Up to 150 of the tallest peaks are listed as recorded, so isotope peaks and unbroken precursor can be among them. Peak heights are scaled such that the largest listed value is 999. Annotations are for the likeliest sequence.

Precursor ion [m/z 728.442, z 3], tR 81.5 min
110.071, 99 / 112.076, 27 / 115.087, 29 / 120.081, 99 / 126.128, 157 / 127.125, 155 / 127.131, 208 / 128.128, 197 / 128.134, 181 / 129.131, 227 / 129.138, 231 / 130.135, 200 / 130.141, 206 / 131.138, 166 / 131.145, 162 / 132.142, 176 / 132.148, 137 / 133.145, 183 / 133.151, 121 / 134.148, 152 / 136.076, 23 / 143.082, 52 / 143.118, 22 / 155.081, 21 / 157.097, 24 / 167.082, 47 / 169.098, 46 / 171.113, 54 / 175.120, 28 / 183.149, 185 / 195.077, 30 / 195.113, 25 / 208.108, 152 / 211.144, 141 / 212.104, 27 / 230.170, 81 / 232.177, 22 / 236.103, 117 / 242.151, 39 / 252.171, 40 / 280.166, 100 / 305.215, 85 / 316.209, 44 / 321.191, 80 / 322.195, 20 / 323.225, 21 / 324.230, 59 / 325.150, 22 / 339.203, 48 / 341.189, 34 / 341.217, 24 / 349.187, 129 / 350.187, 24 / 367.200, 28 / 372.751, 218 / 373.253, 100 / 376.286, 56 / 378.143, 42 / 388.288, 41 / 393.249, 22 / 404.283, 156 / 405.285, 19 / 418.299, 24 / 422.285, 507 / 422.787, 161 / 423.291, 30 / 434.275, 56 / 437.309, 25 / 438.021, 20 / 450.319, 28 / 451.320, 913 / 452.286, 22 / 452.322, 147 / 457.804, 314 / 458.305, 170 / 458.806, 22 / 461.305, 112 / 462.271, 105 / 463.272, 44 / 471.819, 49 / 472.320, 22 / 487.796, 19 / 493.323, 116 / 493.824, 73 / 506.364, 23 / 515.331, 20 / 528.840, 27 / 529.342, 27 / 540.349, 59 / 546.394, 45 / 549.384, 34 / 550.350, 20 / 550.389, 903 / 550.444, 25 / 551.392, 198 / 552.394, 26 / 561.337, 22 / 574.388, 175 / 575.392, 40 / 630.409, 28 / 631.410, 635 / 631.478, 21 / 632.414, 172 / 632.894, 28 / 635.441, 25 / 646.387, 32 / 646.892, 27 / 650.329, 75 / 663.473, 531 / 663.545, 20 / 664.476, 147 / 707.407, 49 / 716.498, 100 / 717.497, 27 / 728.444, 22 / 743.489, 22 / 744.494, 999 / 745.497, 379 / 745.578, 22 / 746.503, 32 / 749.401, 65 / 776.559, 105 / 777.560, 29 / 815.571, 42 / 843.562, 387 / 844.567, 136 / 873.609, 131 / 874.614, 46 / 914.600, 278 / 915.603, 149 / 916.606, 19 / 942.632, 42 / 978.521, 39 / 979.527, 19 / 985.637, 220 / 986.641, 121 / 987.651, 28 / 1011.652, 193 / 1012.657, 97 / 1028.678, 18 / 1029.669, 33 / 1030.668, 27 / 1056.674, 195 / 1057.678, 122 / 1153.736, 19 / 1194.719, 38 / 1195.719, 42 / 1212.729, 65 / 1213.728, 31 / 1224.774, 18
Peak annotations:
ion	m/z
y1	451.320
y2	550.389
y3	663.473
y4	776.559
y5	873.609
y5^2	437.309
b1	404.283
b2	461.305
b3	574.388
b4	631.410
b5	744.494
b6	843.562
b7	914.600
b8	985.637
b9	1056.674
y6-H3PO4	942.632
y6-H3PO4^2	471.819
y7-H3PO4	1029.669
y7-H3PO4^2	515.331
b11-H3PO4	1212.729
a1	376.286
a3	546.394
a5	716.498
a6	815.571
a9	1028.678
p^3	728.444
internal AA-CO	115.087
internal AA	143.082
internal GI-CO	143.118
internal GI	171.113
internal PL-CO	183.149
internal PL	211.144
internal VAA	242.151
internal PLL	324.230
internal GIGL	341.217
internal S(+79.97)PL	378.143
cleaved tag	305.215
tag reporter	126.128
tag reporter	127.125
tag reporter	127.131
tag reporter	128.128
tag reporter	128.134
tag reporter	129.131
tag reporter	129.138
tag reporter	130.135
tag reporter	130.141
tag reporter	131.138
tag reporter	131.145
tag reporter	132.142
tag reporter	132.148
tag reporter	133.145
tag reporter	133.151
tag reporter	134.148
b1+i	405.285
y1+i	452.322
y6-H3PO4^2+i	472.320
y2+i	551.392
y2+2i	552.394
b3+i	575.392
b4+i	632.414
y3+i	664.476
a5+i	717.497
b5+i	745.497
b5+2i	746.503
y4+i	777.560
b6+i	844.567
y5+i	874.614
b7+i	915.603
b7+2i	916.606
b8+i	986.641
b8+2i	987.651
y7-H3PO4+i	1030.668
b9+i	1057.678
b11-H3PO4+i	1213.728
Candidates, best first:
#1 (+304.21)-VGIGLVAAASS(+79.97)PLLVK(+304.21): 0.98
Modified residues: a TMTpro tag on the N-terminus, phosphorylation on S11 and a TMTpro tag on K16
Elemental formula: C85[13C]14H174N19[15N]4O28P
Explained intensity: 72%
Bonds covered: 14 of 15
Protein match: Ski-like protein (SKIL, P12757)
Residues: 504-519
Taxon: Homo sapiens
Precursor neutral mass: 2182.304 Da
Order taken from the database: S10-S11

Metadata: The material is from Homo sapiens. Digested with trypsin. MS instrument: Orbitrap Exploris 480 | fragmentation: HCD.